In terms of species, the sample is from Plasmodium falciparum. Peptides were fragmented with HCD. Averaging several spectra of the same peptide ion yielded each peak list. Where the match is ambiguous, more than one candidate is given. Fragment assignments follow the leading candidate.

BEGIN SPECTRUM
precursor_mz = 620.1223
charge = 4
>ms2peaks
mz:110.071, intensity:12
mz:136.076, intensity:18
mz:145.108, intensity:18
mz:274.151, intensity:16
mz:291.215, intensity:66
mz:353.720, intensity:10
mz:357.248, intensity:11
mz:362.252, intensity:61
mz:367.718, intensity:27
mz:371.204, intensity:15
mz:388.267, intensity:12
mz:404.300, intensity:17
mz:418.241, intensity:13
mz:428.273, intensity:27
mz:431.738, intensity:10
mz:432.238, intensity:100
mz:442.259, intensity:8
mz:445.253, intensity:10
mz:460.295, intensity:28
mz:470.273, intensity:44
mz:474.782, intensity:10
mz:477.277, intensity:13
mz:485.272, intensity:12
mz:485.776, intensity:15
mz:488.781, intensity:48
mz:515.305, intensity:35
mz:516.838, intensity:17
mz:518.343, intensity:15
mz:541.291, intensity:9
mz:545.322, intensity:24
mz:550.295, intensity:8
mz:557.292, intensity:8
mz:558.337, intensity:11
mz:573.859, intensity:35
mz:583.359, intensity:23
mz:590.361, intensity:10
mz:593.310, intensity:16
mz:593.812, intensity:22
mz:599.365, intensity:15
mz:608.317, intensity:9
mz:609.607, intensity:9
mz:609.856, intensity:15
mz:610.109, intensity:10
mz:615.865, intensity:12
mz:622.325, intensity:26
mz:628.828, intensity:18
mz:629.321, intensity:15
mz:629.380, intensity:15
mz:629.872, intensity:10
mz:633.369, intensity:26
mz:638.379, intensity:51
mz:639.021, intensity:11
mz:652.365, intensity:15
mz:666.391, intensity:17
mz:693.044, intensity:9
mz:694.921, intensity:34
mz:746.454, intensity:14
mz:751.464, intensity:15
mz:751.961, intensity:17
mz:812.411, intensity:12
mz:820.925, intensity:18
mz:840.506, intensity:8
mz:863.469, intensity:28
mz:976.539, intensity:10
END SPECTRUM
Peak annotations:
mz,ion
291.215,y(1)
362.252,y(2)
477.277,y(3)
590.361,y(4)
460.295,y(6)(2+)
516.838,y(7)(2+)
573.859,y(8)(2+)
638.379,y(9)(2+)
694.921,y(10)(2+)
751.464,y(11)(2+)
367.718,b(4)(2+)
863.469,b(5)
432.238,b(5)(2+)
488.781,b(6)(2+)
545.322,b(7)(2+)
666.391,b(9)(2+)
629.380,y(9)-H2O(2+)
629.872,y(9)-NH3(2+)
615.865,precursor-NH3(4+)
558.337,internal-GK(itraq4)ID
145.108,whole tag
751.961,y(11)(2+) iso1
Call: (itraq4)-K(itraq4)TSEEILLENIGK(itraq4)IDAK(itraq4)
Estimated confidence: secure
Other contenders: none close
Modifications: an iTRAQ 4-plex tag on the N-terminus, an iTRAQ 4-plex tag on K1, an iTRAQ 4-plex tag on K13 and an iTRAQ 4-plex tag on K17
Elemental formula: C99[13C]12H193N25[15N]4O33
Theoretical neutral mass: 2476.4600 Da
Cleavages seen: 12 of 16
Residues the ladder does not order: K1-E4, G12-K13